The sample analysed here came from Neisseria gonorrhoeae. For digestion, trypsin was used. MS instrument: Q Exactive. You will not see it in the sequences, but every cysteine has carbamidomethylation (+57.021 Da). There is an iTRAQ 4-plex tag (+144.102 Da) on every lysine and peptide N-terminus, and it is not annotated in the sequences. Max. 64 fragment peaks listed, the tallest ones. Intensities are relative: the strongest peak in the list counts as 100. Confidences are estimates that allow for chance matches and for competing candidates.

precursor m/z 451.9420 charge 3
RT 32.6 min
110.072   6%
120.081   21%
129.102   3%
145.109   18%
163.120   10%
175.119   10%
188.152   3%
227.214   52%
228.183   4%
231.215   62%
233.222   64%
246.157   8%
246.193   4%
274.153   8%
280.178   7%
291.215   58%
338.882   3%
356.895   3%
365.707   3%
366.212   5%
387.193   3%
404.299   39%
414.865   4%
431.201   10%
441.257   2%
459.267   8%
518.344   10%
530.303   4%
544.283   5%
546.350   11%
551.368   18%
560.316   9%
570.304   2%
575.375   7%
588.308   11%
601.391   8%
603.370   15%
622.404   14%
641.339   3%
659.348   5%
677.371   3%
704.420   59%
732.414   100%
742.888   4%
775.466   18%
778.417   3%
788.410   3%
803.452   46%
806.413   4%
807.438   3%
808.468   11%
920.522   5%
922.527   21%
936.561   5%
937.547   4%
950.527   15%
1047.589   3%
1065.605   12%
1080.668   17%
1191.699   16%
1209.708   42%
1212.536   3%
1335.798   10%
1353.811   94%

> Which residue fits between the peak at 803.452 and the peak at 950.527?
Peak-to-peak difference 147.075; matches phenylalanine (F), residue mass 147.068.

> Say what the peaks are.
y1+ +K = 291.215 | y2+ +L = 404.299 | y3+ +F = 551.368 | y4+ +A = 622.404 | y6+ +GE = 808.468 | y7+ +K = 1080.668 | b1+ +E = 274.153 | b2+ +K = 546.350 | b3+ +G = 603.370 | b4+ +E = 732.414 | b5+ +A = 803.452 | b6+ +F = 950.527 | a1+ = 246.157 | a3+ = 575.375 | a4+ = 704.420 | a6+ = 922.527 | precursor+ = 1353.811 | int(KGE-H2O) = 441.257 | int(KGE) = 459.267 | int(KGEA) = 530.303 | imm. F = 120.081 | cleaved tag = 145.109

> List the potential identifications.
- EKGEAFLK | very strong, 99%